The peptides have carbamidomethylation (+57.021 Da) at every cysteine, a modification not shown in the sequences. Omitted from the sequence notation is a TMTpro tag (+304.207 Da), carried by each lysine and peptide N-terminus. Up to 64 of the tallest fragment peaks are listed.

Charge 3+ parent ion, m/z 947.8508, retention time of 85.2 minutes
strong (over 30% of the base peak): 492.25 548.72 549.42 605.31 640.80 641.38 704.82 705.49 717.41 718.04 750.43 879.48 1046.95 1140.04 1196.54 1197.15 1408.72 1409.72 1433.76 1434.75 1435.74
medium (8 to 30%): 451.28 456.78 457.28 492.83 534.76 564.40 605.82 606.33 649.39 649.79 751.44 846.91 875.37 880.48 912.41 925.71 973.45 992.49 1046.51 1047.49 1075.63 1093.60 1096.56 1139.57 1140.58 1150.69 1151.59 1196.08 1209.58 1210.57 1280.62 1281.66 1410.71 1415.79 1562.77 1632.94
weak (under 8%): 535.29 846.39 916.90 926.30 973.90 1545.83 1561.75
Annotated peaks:
ion	m/z
y1	451.28
y2	564.40
y4	750.43
y5	879.48
y6	992.49
y7	1093.60
y8	1150.69
y10	1433.76
y10++	717.41
y11	1561.75
y12	1632.94
b7	912.41
b7++	456.78
b8++	492.25
b9	1096.56
b9++	548.72
b10	1209.58
b10++	605.31
b11	1280.62
b11++	640.80
b12	1408.72
b12++	704.82
b14++	846.91
b15++	875.37
b16++	925.71
b18++	1046.95
b20++	1140.04
b21++	1196.54
y10-H2O	1415.79
b17-NH3++ or b17-H2O++	973.45
y4 isotope	751.44
y5 isotope	880.48
b12 isotope	1409.72
y10 isotope	1434.75
Rank 1: GGGPSHDAILAQPWGTLEGEIK
Probability: 99%
Chemical formula: C115[13C]14H203N29[15N]4O38
Calculated monoisotopic mass: 2840.5318 Da
Cleavages seen: 13 of 21
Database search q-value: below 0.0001
Precursor neutral mass: 2840.531 Da
Residues whose order the peaks leave open: G1-D7, P13-W14, G19-E20

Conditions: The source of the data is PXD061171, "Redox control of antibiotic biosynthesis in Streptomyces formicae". The sample originates from Streptomyces formicae. Experimental condition: material: whole-cell biomass; medium: SFM agar; time: 5 days growth. The proteins had been digested by trypsin. The spectra come from Orbitrap Eclipse, and fragmentation was by CID. Low-resolution MS/MS; allow 0.5 m/z on fragment masses.